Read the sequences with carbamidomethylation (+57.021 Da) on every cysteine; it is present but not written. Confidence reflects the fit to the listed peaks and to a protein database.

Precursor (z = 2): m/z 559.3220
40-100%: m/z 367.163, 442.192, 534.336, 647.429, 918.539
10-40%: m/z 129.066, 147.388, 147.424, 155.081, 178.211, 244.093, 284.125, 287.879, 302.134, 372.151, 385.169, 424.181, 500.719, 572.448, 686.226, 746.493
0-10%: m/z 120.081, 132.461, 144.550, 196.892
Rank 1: AGAGDVLFLVR [secure, 99%]
Molecular formula: C51H84N14O14
Error: +0.3 ppm
Matched intensity: 47%
Bonds covered: 5 of 10
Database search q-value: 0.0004
Source protein: Protein tramtrack, beta isoform-like isoform X1 (LOC113508048, A0A7E5X351)
Stretches of unproven order: A1-G2, G4-D5, F8-R11
Fragment annotation: immonium F = 120.081, b_2 = 129.066, int AGD = 244.093, b_5 = 372.151, y_4 = 534.336, y_5 = 647.429, y_6 = 746.493, y_8 = 918.539

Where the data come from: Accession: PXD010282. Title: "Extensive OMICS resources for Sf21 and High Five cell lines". Species listed for the study: Spodoptera frugiperda and Trichoplusia ni. Sample conditions: strain: High Five; material: cells; extract: tryptic peptides, high pH reversed-phase prefractionated; method: MaxQuant Andromeda peak list, HCD FTMS. The protease used was trypsin. Fragments with a clear isotope pattern were recalculated as singly charged ions.